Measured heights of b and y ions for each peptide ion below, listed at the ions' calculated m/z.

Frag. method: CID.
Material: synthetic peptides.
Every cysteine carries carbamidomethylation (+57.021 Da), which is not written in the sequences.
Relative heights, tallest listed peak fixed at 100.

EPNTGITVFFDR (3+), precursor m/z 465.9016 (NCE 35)
m/z 175.119 | h 1 | id y1+
m/z 219.111 | h 4 | id y3++
m/z 227.103 | h 2 | id b2+
m/z 290.146 | h 7 | id y2+
m/z 292.645 | h 65 | id y4++
m/z 341.146 | h 2 | id b3+
m/z 342.179 | h 26 | id y5++
m/z 392.703 | h 27 | id y6++
m/z 437.214 | h 57 | id y3+
m/z 442.193 | h 1 | id b4+
m/z 449.245 | h 7 | id y7++
m/z 584.283 | h 100 | id y4+
m/z 585.301 | h 38 | id y10++
m/z 612.299 | h 7 | id b6+
m/z 683.351 | h 14 | id y5+
m/z 713.346 | h 10 | id b7+
m/z 784.399 | h 2 | id y6+
m/z 812.415 | h 11 | id b8+

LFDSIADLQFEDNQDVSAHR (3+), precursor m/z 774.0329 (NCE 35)
m/z 261.160 | h 3 | id b2+
m/z 376.187 | h 5 | id b3+
m/z 463.219 | h 4 | id b4+
m/z 470.247 | h 3 | id y4+
m/z 569.315 | h 2 | id y5+
m/z 576.303 | h 8 | id b5+
m/z 585.760 | h 2 | id y10++
m/z 647.340 | h 2 | id b6+
m/z 659.295 | h 7 | id y11++
m/z 723.324 | h 7 | id y12++
m/z 762.367 | h 5 | id b7+
m/z 779.866 | h 4 | id y13++
m/z 812.401 | h 3 | id y7+
m/z 837.379 | h 20 | id y14++
m/z 872.898 | h 100 | id y15++
m/z 875.451 | h 3 | id b8+
m/z 929.440 | h 13 | id y16++
m/z 972.956 | h 23 | id y17++
m/z 1030.469 | h 89 | id y18++
m/z 1104.004 | h 8 | id y19++

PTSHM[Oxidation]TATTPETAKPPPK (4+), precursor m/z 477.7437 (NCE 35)
m/z 171.113 | h 4 | id y3++
m/z 199.108 | h 11 | id b2+
m/z 244.166 | h 7 | id y2+
m/z 285.621 | h 26 | id b5++
m/z 286.140 | h 11 | id b3+
m/z 322.187 | h 4 | id y9+++
m/z 336.145 | h 30 | id b6++
m/z 341.218 | h 7 | id y3+
m/z 355.869 | h 4 | id y10+++
m/z 369.729 | h 44 | id y7++
m/z 371.663 | h 37 | id b7++
m/z 389.552 | h 7 | id y11+++
m/z 413.231 | h 19 | id y12+++
m/z 422.187 | h 11 | id b8++
m/z 423.199 | h 30 | id b4+
m/z 434.250 | h 11 | id y8++
m/z 438.271 | h 63 | id y4+
m/z 446.914 | h 11 | id y13+++
m/z 472.711 | h 4 | id b9++
m/z 482.777 | h 33 | id y9++
m/z 490.901 | h 7 | id b14+++
m/z 495.925 | h 19 | id y14+++
m/z 521.237 | h 7 | id b10++
m/z 523.252 | h 26 | id b15+++
m/z 533.301 | h 22 | id y10++
m/z 541.612 | h 15 | id y15+++
m/z 555.603 | h 19 | id b16+++
m/z 566.366 | h 15 | id y5+
m/z 570.622 | h 63 | id y16+++
m/z 583.824 | h 100 | id y11++
m/z 585.758 | h 33 | id b11++
m/z 587.954 | h 19 | id b17+++
m/z 604.305 | h 63 | id y17+++
m/z 619.343 | h 44 | id y12++
m/z 636.282 | h 7 | id b12++
m/z 637.403 | h 19 | id y6+
m/z 669.867 | h 26 | id y13++
m/z 671.282 | h 11 | id b6+
m/z 735.848 | h 4 | id b14++
m/z 738.451 | h 19 | id y7+
m/z 742.319 | h 7 | id b7+
m/z 743.385 | h 4 | id y14++
m/z 944.414 | h 11 | id b9+
m/z 964.546 | h 7 | id y9+

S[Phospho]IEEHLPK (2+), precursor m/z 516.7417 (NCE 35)
m/z 147.113 | h 2 | id y1+
m/z 244.166 | h 100 | id y2+
m/z 247.658 | h 2 | id y4++
m/z 281.090 | h 14 | id b2+
m/z 312.179 | h 22 | id y5++
m/z 338.621 | h 1 | id b5++
m/z 357.250 | h 57 | id y3+
m/z 376.701 | h 19 | id y6++
m/z 395.163 | h 5 | id b6++
m/z 410.132 | h 16 | id b3+
m/z 433.243 | h 94 | id y7++
m/z 443.689 | h 9 | id b7++
m/z 494.309 | h 71 | id y4+
m/z 539.175 | h 4 | id b4+
m/z 623.351 | h 59 | id y5+
m/z 676.234 | h 27 | id b5+
m/z 752.394 | h 75 | id y6+
m/z 789.318 | h 79 | id b6+
m/z 865.478 | h 2 | id y7+
m/z 886.371 | h 11 | id b7+